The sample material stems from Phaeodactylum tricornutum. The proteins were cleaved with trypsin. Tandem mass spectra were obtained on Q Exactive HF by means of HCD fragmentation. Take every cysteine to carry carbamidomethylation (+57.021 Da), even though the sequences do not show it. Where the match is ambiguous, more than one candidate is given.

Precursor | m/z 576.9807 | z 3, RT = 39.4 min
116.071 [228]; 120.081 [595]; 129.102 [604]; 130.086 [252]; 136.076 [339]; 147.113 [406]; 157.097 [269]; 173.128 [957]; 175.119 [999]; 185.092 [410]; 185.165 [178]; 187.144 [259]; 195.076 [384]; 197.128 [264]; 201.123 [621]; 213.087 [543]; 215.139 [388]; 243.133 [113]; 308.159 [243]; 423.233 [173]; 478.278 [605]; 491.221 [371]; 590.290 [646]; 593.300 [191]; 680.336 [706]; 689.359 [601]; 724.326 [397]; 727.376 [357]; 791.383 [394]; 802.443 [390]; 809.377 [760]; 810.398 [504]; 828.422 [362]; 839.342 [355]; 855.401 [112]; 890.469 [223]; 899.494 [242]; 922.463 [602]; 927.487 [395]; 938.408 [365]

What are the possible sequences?
LRENVDTVIVVSNDR, probability 0.99

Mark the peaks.
y(1)	175.12
y(5)	590.29
y(6)	689.36
b(8)	927.49
y(7)	802.44
y(4)	491.22
b(7)	828.42
b(6)	727.38
a(8)	899.49

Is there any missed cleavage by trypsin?
The peptide has 1, after R2.

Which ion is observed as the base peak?
The m/z 175.119 peak is y(1), meaning the last residue (R), charge 1+.